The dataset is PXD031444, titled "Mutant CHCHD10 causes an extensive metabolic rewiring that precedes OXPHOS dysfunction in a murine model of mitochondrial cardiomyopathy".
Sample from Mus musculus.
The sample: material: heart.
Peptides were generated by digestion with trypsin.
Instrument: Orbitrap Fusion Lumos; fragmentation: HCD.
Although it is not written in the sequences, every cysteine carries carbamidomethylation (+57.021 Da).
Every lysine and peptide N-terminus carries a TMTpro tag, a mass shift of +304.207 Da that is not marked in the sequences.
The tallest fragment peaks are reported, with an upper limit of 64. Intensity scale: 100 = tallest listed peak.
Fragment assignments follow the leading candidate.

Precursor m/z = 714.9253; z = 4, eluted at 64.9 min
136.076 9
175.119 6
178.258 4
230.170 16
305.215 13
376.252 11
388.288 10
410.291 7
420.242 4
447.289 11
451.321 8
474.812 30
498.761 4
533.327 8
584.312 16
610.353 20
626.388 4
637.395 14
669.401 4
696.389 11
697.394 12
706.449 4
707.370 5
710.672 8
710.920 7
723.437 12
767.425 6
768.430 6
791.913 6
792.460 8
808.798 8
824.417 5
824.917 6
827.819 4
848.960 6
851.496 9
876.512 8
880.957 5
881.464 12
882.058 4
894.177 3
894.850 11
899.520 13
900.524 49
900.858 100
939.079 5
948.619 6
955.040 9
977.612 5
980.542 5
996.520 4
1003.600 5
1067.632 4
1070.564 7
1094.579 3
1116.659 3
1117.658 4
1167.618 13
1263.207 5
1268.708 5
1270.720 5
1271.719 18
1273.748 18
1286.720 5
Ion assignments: y1 = 451.321, y4(2+) = 410.291, y5 = 948.619, y5(2+) = 474.812, y8(2+) = 637.395, y10(2+) = 882.058, y11(2+) = 939.079, y11(3+) = 626.388, y12(2+) = 1003.600, y12(3+) = 669.401, y13(2+) = 1067.632, y16(3+) = 827.819, b1 = 376.252, b2 = 447.289, b3 = 610.353, b4 = 723.437, b5 = 851.496, b6 = 980.542, b7 = 1094.579, b9(2+) = 792.460, b12(2+) = 955.040, prec-NH3(4+) = 710.672, immonium Y = 136.076, cleaved tag = 305.215, prec-NH3(4+) iso1 = 710.920
Proposed peptide: AAYLQENGKPLDEVLRK
Confidence: 99%
Explained intensity: 33%
Bonds covered: 11 of 16
Protein: Annexin A1 (Anxa1, P10107)
Residues: 82-98
Order taken from the database: G8-K9, P10-D12, V14-R16